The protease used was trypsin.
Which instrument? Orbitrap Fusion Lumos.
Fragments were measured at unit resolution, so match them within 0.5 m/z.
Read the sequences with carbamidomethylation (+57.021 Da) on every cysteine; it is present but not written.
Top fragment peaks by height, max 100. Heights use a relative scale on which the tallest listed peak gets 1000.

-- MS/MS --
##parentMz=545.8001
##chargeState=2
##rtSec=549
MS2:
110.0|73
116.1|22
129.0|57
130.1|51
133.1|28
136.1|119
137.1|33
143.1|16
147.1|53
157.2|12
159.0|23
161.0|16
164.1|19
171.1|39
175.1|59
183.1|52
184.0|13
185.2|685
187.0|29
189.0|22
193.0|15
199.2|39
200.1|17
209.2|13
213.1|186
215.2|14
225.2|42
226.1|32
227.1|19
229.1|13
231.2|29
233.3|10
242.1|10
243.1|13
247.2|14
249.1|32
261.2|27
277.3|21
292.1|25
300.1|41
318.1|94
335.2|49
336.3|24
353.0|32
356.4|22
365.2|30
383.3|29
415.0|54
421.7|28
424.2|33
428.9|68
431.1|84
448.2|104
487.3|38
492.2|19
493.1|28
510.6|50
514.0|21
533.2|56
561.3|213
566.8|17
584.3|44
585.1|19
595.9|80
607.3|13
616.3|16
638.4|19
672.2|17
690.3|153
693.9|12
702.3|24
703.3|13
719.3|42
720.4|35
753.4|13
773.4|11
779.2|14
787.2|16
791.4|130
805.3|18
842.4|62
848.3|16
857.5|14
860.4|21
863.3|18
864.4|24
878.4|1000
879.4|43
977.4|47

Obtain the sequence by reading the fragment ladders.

The precursor at m/z 545.8001, charge 2+, has a neutral mass of 1089.586 Da.

y ladder as read from the C-terminus, with water plus a proton (19.018) as the base:
y1 175.1: +156.1 = R
y2 335.2: +160.1 = C(+57.02)
y3 448.2: +113.0 = L/I
y4 561.3: +113.1 = L/I
y5 690.3: +129.0 = E
y6 791.4: +101.1 = T
y7 878.4: +87.0 = S
y8 977.4: +99.0 = V
The last y ion falls 113.2 short of MH+, which corresponds to L/I

Reading from the N-terminal end, the b series starts at a proton (1.007):
b2 213.1: +212.1 = a gap consistent with D + P, or L/I + V
b3 300.1: +87.0 = S

For the matched peptide, LVSTEILCR, the calculated mass is 1089.585 Da. The ladders do not distinguish L from I.

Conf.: 0.99
What each peak is:
175.1 → y1
185.2 → a2
213.1 → b2
300.1 → b3
318.1 → y2-NH3
335.2 → y2
383.3 → b4-H2O
448.2 → y3
561.3 → y4
690.3 → y5
791.4 → y6
860.4 → y7-H2O
878.4 → y7
879.4 → y7 isotope
977.4 → y8